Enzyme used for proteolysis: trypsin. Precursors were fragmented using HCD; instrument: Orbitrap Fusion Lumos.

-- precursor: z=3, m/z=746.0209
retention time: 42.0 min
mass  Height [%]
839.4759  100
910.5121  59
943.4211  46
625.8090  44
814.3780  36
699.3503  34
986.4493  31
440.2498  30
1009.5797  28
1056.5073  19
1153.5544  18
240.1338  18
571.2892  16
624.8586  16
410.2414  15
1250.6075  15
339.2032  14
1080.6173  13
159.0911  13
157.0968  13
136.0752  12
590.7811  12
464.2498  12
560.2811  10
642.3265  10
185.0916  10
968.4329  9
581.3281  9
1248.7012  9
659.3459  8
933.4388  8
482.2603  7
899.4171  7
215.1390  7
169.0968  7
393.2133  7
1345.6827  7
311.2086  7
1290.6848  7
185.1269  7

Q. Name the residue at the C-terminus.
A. Arginine (R).

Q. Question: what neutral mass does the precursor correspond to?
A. In daltons, 2235.041, from (m/z − 1.00728) × 3.

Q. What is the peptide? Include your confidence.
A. SPWSNK[Label:13C(6)15N(2)]YDPPLEDGAMPSAR[Label:13C(6)15N(4)], very strong

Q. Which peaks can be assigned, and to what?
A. 136.0752 (immonium Y), 157.0968 (a2), 159.0911 (immonium W), 185.0916 (b2), 185.1269 (y1), 440.2498 (y4), 571.2892 (y5), 590.7811 (b10++), 625.8090 (y12++), 642.3265 (y6), 699.3503 (y7), 814.3780 (y8), 933.4388 (y17++), 943.4211 (y9), 968.4329 (b8-H2O), 986.4493 (b8), 1056.5073 (y10), 1153.5544 (y11), 1250.6075 (y12)

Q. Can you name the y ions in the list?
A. y1, y4, y5, y6, y7, y8, y9, y10, y11, y12 and y17.

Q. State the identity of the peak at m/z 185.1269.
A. The ion y1 gives the peak at m/z 185.1269; it corresponds to the last residue (R), charge 1+.

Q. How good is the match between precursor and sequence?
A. The theoretical value, m/z 746.0201, yields a relative error of +1.0 ppm.

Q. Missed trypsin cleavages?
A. None present.